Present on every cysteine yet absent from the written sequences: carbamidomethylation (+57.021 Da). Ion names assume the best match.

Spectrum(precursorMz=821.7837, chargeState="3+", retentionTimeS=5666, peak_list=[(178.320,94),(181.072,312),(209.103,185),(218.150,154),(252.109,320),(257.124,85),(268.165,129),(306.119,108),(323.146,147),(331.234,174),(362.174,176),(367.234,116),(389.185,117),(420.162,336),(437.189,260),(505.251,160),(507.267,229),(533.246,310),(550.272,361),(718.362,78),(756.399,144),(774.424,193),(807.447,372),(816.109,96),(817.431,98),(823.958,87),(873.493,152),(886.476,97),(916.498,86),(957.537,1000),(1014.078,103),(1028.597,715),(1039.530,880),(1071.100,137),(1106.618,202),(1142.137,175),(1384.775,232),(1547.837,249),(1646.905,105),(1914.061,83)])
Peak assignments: 218.15 y2, 331.23 y3, 1028.60 y10, 1384.78 y14, 1547.84 y15, 774.42 y15^2+, 1646.91 y16, 823.96 y16^2+, 873.49 y17^2+, 1914.06 y19, 957.54 y19^2+, 1014.08 y20^2+, 1071.10 y21^2+, 1106.62 y22^2+, 1142.14 y23^2+, 181.07 b1, 252.11 b2, 323.15 b3, 437.19 b4, 550.27 b5, 718.36 b7, 817.43 b8, 916.50 b9, 420.16 b4-NH3, 533.25 b5-NH3, 816.11 precursor-NH3^3+, 257.12 AAN internal, 268.17 PAV internal, 367.23 PAVV internal
Plausible peptides: {"[Carbamyl]-HAANIPAVVYGGNKPAESVTILAK": "high, 85%"}
Molecular formula: C110H179N31O33
Mass error: +0.5 ppm
Measured neutral mass: 2462.329 Da
Order taken from the database: P6-A7, G11-K14, P15-I21, A23-K24

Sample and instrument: Sample details: organism: Homo sapiens; method: Orbitrap Fusion Lumos, trypsin digest, EThcD. Enzyme used for proteolysis: trypsin. Frag. method: HCD.